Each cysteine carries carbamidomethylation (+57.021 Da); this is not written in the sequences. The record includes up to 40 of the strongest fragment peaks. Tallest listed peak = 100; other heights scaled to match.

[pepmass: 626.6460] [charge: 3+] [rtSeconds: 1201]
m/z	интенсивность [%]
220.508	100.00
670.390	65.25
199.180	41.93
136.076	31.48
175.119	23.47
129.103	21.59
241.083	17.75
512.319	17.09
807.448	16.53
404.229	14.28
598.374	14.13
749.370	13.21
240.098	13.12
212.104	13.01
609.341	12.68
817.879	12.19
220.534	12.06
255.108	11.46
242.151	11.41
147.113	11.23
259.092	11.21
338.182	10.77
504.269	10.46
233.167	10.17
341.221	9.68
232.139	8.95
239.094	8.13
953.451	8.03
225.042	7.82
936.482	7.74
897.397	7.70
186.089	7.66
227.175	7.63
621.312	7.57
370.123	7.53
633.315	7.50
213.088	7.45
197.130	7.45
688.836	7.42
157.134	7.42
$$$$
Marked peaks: 175.119 is y1, 232.139 is y2, 670.390 is y6, 807.448 is y7, 404.229 is y7^2, 936.482 is y8, 504.269 is y9^2, 633.315 is y11^2, 227.175 is b2, 688.836 is y12-H2O^2, 817.879 is y14-NH3^2, 199.180 is a2
Peptide call: LIQEEEEAEHPELVGR [99%]
Elemental formula: C80H128N22O30; Theoretical neutral mass: 1876.9167 Da; Mass error: -0.3 ppm; Intensity explained: 35%; Backbone bonds with an ion: 8 of 15; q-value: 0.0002; Neutral mass: 1876.916 Da

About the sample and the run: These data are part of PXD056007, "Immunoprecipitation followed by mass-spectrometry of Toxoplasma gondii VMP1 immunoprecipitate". Taxon: Toxoplasma gondii RH. The sample: strain: RH TIR1; material: tachyzoites grown in human foreskin fibroblasts; genotype: VMP1 auxin-inducible degron, HA-tagged; treatment: no auxin (IAA); time: 48 h post-infection; extract: anti-HA immunoprecipitate. Proteolytic enzyme: trypsin. For these measurements the instrument was Q Exactive HF and fragmentation was done by HCD.